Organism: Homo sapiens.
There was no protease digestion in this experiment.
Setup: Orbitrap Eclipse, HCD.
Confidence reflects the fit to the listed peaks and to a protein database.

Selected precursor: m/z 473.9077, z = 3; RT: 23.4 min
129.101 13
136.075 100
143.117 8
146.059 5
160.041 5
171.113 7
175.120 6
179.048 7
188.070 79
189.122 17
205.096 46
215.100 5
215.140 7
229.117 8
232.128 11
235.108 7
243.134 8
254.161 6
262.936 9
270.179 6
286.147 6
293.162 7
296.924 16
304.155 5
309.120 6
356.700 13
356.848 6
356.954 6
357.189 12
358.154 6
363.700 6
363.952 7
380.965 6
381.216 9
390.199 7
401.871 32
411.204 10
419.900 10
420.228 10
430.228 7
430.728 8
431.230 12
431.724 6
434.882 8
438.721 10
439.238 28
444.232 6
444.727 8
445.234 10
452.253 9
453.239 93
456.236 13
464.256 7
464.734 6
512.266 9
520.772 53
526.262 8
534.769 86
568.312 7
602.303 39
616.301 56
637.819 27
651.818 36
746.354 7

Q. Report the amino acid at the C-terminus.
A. The residue is valine (V).

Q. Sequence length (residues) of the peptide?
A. 11 residues in total.

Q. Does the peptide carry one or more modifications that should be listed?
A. No, none.

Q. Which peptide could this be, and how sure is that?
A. ERQPRTHYYAV (99%)

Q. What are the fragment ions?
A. immonium Y = 136.075, y2-H2O = 171.113, y2 = 189.122, b2 = 286.147, b7-H2O 2+ = 444.232, b7-NH3 2+ = 444.727, b7 2+ = 453.239, b8 2+ = 534.769, b9 2+ = 616.301, b10 2+ = 651.818

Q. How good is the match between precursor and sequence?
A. Theoretical m/z 473.9091; mass error -3.0 ppm.

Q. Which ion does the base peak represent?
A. That's immonium Y at m/z 136.075, in other words the immonium ion of tyrosine.